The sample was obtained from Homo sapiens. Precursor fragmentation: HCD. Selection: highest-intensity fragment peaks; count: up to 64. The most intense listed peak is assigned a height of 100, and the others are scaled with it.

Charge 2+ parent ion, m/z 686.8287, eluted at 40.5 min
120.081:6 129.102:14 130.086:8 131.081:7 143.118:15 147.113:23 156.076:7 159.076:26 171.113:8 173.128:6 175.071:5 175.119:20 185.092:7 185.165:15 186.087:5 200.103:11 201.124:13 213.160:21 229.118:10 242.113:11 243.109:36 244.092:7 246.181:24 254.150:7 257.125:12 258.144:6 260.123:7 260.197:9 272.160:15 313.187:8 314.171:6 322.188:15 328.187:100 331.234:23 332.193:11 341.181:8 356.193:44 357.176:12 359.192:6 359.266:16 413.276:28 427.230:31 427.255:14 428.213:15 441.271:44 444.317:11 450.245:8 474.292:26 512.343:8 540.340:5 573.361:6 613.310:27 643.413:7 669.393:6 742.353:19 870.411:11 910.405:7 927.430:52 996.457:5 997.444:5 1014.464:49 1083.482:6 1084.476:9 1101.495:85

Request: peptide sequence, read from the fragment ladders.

For precursor m/z 686.8287 and charge 2+: neutral mass 1371.643 Da.

The y series is read from the C-terminus and starts from water plus a proton (19.018):
y1 175.119: +156.101 = R
y2 322.188: +147.069 = F
y3 450.245: +128.057 = Q
y4 613.310: +163.065 = Y
y5 742.353: +129.043 = E
y6 870.411: +128.058 = Q
y7 927.430: +57.019 = G
y8 1014.464: +87.034 = S
y9 1101.495: +87.031 = S
Taking the last y ion from MH+ leaves 271.16 = a gap, left open

Reading from the N-terminal end, the b series starts at a proton (1.007):
b2 159.076: +158.069 = a gap (could be A + S, or G + T, in either order)
b3 272.160: +113.084 = L/I
b4 359.192: +87.032 = S

Together the steps give [gap 158.069]LSSGQEYQFR, with each open stretch written as its mass. Mass does not tell L from I, so L stands for either.

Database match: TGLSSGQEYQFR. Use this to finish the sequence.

- TG: calculated 158.069, observed 158.069
Its calculated mass is 1371.642 Da, and the precursor gives 1371.643.

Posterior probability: 0.99
Marked peaks: y1 at 175.119; y2 at 322.188; y3 at 450.245; y4 at 613.310; y5 at 742.353; y6 at 870.411; y7 at 927.430; y8 at 1014.464; y9 at 1101.495; b2 at 159.076; b3 at 272.160; b4 at 359.192; y7-NH3 at 910.405; y8-H2O at 996.457; y8-NH3 at 997.444; y9-H2O at 1083.482; y9-NH3 at 1084.476; b3-H2O at 254.150; b4-H2O at 341.181; b5-H2O at 428.213; a2 at 131.081; internal-GLS at 258.144; immonium F at 120.081